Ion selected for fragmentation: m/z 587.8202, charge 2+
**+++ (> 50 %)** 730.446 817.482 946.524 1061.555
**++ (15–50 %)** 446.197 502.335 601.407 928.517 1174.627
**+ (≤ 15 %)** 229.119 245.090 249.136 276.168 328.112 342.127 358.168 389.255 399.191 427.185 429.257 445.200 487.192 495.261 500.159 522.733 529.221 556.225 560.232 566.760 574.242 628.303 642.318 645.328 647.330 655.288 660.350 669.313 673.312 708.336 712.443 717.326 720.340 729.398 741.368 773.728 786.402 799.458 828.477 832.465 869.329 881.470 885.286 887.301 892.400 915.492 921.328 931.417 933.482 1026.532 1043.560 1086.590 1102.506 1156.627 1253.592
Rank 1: LDESEVLLTR
Certainty: very high
Mods: none
Residues the ladder does not order: T9-R10
Explained peaks: 229.12 b2, 276.17 y2, 358.17 b3, 389.26 y3, 427.19 b4-H2O, 445.20 b4, 502.34 y4, 556.23 b5-H2O, 574.24 b5, 601.41 y5, 655.29 b6-H2O, 673.31 b6, 712.44 y6-H2O, 730.45 y6, 786.40 b7, 799.46 y7-H2O, 817.48 y7, 881.47 b8-H2O, 928.52 y8-H2O, 946.52 y8, 1043.56 y9-H2O, 1061.56 y9

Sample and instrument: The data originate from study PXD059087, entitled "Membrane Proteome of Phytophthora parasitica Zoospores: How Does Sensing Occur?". Material from Phytophthora nicotianae was analysed. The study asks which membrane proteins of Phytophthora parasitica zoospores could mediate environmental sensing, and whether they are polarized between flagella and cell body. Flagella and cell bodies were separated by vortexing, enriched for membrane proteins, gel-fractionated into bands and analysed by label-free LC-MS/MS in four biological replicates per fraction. Sample details: material: zoospore flagella membrane fraction; time: zoospore stage; medium: V8 liquid medium, then 2% water agar for 7 days, zoospores released in water; extract: membrane-enriched (Mem-PER), SDS-PAGE gel band in-gel tryptic digest. Proteins were cut into peptides with trypsin. Spectra from timsTOF Pro.